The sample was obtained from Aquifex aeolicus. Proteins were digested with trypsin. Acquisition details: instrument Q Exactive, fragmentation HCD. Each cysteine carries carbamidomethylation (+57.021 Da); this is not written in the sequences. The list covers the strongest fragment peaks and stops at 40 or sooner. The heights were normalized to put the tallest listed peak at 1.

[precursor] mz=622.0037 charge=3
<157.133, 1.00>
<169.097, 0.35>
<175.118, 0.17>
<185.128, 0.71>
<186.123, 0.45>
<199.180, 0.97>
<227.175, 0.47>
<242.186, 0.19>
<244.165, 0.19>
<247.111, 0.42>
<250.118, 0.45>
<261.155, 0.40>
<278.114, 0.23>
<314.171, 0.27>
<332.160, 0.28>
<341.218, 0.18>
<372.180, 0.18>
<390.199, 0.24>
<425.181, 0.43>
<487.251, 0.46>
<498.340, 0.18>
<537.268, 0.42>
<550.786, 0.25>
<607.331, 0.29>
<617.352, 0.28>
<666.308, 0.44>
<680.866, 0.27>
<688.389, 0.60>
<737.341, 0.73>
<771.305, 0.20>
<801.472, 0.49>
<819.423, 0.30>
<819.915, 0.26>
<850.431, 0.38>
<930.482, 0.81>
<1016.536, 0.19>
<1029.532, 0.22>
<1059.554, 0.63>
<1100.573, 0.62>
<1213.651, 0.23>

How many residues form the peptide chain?
Its length is 16 residues.

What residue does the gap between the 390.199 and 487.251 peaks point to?
Difference 97.052, in line with proline (P) (residue mass 97.053).

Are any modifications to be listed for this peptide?
No modification to report.

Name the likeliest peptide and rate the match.
LLNYFLGISNNKPNEK
Match confidence: 0.99

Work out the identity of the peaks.
199.180 a2, 227.175 b2, 341.218 b3, 390.199 y3, 425.181 NYF internal, 487.251 y4, 550.786 y10(2+), 607.331 y11(2+), 680.866 y12(2+), 819.423 y14(2+), 1100.573 y10, 1213.651 y11
Likely co-fragmented peptide: IKPAYYEM[+15.9949]LAEFEGGK, charge 3, m/z 621.31; its peaks: 242.186 b2, 261.155 y3, 537.268 y5, 666.308 y6, 737.341 y7, 850.431 y8